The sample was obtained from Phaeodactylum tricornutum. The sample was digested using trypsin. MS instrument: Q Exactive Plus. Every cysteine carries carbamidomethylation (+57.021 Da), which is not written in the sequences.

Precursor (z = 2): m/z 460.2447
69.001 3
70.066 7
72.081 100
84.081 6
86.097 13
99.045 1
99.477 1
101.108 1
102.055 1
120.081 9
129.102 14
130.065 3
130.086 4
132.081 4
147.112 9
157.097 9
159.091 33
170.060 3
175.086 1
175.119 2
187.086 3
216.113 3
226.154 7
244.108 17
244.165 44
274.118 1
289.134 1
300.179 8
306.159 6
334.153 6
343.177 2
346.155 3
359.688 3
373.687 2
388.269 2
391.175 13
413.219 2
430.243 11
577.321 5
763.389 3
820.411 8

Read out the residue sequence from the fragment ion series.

A neutral mass of 918.475 Da follows from the precursor at m/z 460.2447 with charge 2+.

For the y series, read from the C-terminus and start from water plus a proton (19.018):
y1 147.112: +128.094 = K
y2 244.165: +97.053 = P
y3 430.243: +186.078 = W
y5 763.389: +333.146 = a gap (could be F + W, in either order)
y6 820.411: +57.022 = G
The whole peptide (MH+) lies 99.07 above the last y ion, matching V

b ladder from the N-terminus, baseline proton = 1.007:
b? 157.097: +156.090 = a gap (could be R, or G + V, in either order)
b? 343.177: +186.080 = W

The complement of y 430.243 lies 147.07 from b 343.177: F

Calculated mass 918.475 Da; matched peptide VGWFWPK.

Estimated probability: 99%
Matched peaks: 70.07 [imm. P], 72.08 [imm. V], 84.08 [imm. K-NH3], 101.11 [imm. K], 120.08 [imm. F], 129.10 [a2], 130.09 [y1-NH3], 147.11 [y1], 157.10 [b2], 159.09 [imm. W], 216.11 [int(GW-CO)], 226.15 [y2-H2O], 244.11 [int(GW)], 244.17 [y2], 306.16 [int(WF-CO)], 334.15 [int(WF)], 343.18 [b3], 373.69 [y5-NH3++], 391.18 [int(GWF)], 413.22 [y3-NH3], 430.24 [y3], 763.39 [y5], 820.41 [y6]